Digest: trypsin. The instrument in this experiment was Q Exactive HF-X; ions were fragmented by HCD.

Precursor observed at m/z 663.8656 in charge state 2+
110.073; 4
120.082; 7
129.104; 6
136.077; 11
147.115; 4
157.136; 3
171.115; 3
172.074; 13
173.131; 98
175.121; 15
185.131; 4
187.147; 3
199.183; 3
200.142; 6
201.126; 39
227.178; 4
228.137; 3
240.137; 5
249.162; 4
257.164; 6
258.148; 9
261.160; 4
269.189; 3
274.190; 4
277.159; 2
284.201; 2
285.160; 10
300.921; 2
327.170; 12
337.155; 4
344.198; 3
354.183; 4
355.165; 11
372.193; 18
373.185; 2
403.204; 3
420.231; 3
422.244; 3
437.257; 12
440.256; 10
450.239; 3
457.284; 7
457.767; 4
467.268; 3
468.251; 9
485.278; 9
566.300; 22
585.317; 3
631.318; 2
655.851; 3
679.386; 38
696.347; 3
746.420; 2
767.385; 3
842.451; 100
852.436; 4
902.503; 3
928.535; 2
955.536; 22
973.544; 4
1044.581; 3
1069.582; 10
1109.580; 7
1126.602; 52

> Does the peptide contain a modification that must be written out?
No, there is none to report.

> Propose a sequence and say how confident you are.
SLGNIYIEYVR
How sure: 99%

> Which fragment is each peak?
175.121: y1 | 274.190: y2 | 437.257: y3 | 566.300: y4 | 679.386: y5 | 842.451: y6 | 955.536: y7 | 1069.582: y8 | 1126.602: y9 | 201.126: b2 | 258.148: b3 | 372.193: b4 | 485.278: b5 | 257.164: y2-17 | 420.231: y3-17 | 1109.580: y9-17 | 240.137: b3-18 | 354.183: b4-18 | 355.165: b4-17 | 467.268: b5-18 | 468.251: b5-17 | 631.318: b6-17 | 173.131: a2 | 344.198: a4 | 457.284: a5 | 171.115: internal-LG | 172.074: internal-GN | 200.142: internal-NI-28 | 228.137: internal-NI | 249.162: internal-IY-28 | 277.159: internal-IY | 285.160: internal-LGN | 136.077: imm. Y